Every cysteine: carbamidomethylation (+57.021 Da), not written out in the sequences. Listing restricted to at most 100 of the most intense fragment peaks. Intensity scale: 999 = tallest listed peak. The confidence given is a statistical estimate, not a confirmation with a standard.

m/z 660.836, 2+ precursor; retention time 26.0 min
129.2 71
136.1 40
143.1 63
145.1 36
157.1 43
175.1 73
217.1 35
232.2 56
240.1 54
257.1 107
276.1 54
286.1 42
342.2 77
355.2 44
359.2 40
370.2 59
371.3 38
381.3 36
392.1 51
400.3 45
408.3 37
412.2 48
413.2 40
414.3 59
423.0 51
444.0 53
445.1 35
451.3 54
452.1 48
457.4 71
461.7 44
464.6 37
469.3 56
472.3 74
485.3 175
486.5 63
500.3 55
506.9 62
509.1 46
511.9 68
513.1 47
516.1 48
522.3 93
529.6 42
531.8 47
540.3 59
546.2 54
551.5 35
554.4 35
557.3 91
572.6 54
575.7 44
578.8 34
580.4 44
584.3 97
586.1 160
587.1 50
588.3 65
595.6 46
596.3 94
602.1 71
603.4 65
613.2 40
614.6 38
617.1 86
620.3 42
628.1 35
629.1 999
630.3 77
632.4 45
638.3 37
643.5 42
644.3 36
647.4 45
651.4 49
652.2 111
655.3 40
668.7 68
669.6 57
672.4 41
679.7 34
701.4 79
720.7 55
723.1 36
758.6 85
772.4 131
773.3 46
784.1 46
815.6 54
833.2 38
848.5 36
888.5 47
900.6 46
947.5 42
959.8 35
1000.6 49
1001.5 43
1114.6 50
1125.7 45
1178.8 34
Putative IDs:
1. K[Methyl]NIDALSGM[Oxidation]EGR, 0.40
Measured neutral mass: 1319.657 Da
Ions assigned: y1-H2O (157.1), y1 (175.1), y2 (232.2), b2-NH3 (240.1), b2 (257.1), a3 (342.2), b3 (370.2), b4 (485.3), b4 13C (486.5), b6-H2O (651.4), y6 (652.2)

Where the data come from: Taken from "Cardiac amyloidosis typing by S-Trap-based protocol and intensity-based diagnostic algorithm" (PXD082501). This one is from Homo sapiens. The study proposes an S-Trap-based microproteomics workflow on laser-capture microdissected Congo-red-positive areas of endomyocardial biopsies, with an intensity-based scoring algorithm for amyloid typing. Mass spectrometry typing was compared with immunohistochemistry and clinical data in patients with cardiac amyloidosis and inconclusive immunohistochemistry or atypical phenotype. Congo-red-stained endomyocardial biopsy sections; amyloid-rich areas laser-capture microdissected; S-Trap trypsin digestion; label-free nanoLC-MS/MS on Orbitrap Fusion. Experimental condition: material: endomyocardial biopsy, amyloid-rich microdissected area; clinical group: cardiac amyloidosis; extract: S-Trap tryptic digest. The peptides result from digestion with trypsin. Fragment spectra were generated by HCD and measured on Orbitrap Fusion. Fragment masses are of low resolution, good to about 0.5 m/z.